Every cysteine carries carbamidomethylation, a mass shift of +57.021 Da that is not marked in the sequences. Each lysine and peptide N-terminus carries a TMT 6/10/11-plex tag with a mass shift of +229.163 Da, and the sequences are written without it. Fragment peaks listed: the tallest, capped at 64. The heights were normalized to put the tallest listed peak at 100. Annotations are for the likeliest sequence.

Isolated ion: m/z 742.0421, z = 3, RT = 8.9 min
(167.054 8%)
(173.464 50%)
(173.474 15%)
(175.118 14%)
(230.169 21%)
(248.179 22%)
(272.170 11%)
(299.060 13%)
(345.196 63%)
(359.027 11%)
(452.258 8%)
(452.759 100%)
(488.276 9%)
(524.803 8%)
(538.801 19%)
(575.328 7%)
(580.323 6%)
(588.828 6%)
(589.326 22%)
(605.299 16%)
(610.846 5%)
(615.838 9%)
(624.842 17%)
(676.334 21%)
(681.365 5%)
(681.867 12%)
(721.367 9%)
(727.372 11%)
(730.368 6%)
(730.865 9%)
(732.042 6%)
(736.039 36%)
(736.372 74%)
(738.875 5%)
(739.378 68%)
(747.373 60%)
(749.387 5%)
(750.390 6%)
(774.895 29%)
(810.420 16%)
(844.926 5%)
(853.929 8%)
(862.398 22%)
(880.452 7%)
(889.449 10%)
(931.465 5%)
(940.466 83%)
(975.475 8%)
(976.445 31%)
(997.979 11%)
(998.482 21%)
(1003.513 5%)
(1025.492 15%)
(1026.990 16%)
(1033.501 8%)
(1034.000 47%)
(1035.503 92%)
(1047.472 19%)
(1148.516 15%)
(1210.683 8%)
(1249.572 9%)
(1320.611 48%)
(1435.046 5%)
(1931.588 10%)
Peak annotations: 175.118 y1+ | 605.299 y6+ | 676.334 y7+ | 747.373 y8+ | 862.398 y9+ | 976.445 y10+ | 1047.472 y11+ | 1148.516 y12+ | 1249.572 y13+ | 1320.611 y14+ | 940.466 y17++ | 345.196 b1+ | 452.759 b4++ | 488.276 b5++ | 538.801 b6++ | 589.326 b7++ | 624.842 b8++ | 681.867 b9++ | 739.378 b10++ | 774.895 b11++ | 810.420 b12++ | 853.929 b13++ | 889.449 b14++ | 931.465 y17-H2O++ | 580.323 b7-H2O++ | 615.838 b8-H2O++ | 730.368 b10-H2O++ | 730.865 b10-NH3++ | 844.926 b13-H2O++ | 880.452 b14-H2O++ | 736.039 p-H2O+++ | 736.372 p-NH3+++ | 230.169 whole tag
Proposed sequence: N[Deamidated]KSDATTANDAASANASR, probability 99%
Modified residues: deamidation on N1 | Formula: C83[13C]8H152N26[15N]2O36 | Calculated monoisotopic mass: 2223.1133 Da | Precursor error: -4.0 ppm | Intensity explained: 66% | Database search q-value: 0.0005 | Protein's organism: Chaetomium thermophilum | Observed mass: 2223.104 Da

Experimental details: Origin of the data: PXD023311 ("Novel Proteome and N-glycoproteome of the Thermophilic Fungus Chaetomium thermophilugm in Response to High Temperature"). Sample species: Thermochaetoides thermophila. The sample: strain: CGMCC 3.17990; material: mycelium; medium: CCM medium; time: 3 days growth; temperature: 30, 50 and 55 °C mixed in one TMT set; fraction: 6. Proteins were digested with trypsin. Instrument: Q Exactive Plus; fragmentation: HCD.